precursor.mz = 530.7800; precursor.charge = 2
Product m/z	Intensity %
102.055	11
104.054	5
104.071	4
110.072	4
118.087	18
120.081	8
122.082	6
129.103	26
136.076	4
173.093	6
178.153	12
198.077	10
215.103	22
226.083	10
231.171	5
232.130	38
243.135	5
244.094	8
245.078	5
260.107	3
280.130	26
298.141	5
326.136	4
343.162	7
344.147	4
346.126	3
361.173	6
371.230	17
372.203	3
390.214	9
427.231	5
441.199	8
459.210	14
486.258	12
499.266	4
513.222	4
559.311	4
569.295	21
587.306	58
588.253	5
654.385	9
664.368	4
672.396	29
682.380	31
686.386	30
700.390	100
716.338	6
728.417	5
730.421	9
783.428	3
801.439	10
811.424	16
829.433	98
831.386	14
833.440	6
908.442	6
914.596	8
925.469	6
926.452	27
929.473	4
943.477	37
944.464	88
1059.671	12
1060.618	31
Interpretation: ITDKELENV [99%]
Formula: C45H77N11O18
Precursor mass error: +0.6 ppm
Backbone bonds with an ion: 4 of 8
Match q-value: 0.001
Taxon: Homo sapiens
Ion assignments: {"118.09": "y1", "232.13": "y2", "361.17": "y3", "587.31": "b5", "700.39": "b6", "829.43": "b7", "943.48": "b8", "215.10": "y2-17", "343.16": "y3-18", "344.15": "y3-17", "569.30": "b5-18", "682.38": "b6-18", "811.42": "b7-18", "925.47": "b8-18", "926.45": "b8-17", "559.31": "a5", "672.40": "a6", "801.44": "a7", "226.08": "internal EN-18", "243.14": "internal EL", "244.09": "internal EN", "371.23": "internal KEL", "486.26": "internal DKEL", "102.06": "imm(E)"}

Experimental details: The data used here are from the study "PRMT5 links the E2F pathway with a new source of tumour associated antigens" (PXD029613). Sample: Homo sapiens. The sample: strain: HCT116; material: colon cancer cells. No protease digestion was performed before the peptides were measured. Mass spectrometer used: Orbitrap Fusion Lumos.